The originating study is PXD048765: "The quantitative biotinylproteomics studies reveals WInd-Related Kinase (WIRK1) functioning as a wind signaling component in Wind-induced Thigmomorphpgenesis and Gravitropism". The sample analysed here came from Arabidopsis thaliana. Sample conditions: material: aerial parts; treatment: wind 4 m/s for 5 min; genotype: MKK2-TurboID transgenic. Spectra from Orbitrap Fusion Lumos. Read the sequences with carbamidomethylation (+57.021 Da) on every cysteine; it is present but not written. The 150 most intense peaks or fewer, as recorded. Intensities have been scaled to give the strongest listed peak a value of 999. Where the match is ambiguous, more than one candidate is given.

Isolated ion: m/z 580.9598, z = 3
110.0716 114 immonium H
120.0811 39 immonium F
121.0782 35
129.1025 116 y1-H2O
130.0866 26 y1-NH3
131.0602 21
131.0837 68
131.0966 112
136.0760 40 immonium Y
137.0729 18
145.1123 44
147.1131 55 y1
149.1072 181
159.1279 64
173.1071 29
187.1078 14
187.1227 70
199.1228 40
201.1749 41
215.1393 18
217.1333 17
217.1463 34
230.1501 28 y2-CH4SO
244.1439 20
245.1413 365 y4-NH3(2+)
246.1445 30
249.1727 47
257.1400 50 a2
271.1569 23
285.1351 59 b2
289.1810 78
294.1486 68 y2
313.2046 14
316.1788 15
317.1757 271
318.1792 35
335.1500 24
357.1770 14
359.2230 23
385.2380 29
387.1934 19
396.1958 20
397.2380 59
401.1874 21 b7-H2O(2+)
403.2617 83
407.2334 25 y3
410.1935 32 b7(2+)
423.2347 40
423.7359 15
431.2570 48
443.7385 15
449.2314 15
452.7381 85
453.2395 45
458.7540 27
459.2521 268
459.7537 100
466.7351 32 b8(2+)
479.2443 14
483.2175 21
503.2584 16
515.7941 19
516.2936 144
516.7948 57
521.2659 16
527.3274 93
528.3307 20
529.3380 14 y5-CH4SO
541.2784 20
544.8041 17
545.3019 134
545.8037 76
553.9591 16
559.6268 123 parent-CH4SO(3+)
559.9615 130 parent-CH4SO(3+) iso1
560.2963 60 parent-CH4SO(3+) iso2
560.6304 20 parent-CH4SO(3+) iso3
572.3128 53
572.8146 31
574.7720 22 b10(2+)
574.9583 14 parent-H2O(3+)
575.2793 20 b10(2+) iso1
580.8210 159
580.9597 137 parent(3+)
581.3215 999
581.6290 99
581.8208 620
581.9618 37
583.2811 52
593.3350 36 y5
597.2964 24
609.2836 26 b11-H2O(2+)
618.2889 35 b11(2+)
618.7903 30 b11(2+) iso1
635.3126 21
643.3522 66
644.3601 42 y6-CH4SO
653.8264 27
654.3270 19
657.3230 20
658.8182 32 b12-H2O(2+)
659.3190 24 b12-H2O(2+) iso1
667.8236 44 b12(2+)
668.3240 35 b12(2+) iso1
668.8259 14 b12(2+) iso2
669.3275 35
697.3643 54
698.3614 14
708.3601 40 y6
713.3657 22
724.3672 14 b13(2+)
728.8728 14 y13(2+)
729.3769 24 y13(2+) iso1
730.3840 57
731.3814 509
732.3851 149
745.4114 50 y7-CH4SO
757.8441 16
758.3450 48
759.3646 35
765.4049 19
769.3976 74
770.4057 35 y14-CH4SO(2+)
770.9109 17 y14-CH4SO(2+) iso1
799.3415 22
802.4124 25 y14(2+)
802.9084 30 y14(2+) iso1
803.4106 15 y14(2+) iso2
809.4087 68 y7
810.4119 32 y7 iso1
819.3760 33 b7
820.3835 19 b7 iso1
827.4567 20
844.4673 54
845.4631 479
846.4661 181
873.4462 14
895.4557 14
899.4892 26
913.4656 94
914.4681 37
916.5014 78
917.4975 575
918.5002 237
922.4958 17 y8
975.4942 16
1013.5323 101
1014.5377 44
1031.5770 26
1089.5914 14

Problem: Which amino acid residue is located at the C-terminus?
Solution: Lysine, written K.

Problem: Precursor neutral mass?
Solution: Result 1739.858 Da; calc: (m/z − 1.00728) × 3.

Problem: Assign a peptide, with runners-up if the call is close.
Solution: HFGKYGEITDSVIM[Oxidation]K (prob. 0.99)

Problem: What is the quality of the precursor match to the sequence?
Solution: A theoretical m/z of 580.9590 puts the error at +1.3 ppm.

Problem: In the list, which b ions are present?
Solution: b2, b7, b8, b10, b11, b12 and b13.

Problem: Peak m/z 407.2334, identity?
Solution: The identity of the m/z 407.2334 peak is y3: the last 3 residues (IMK), charge 1+.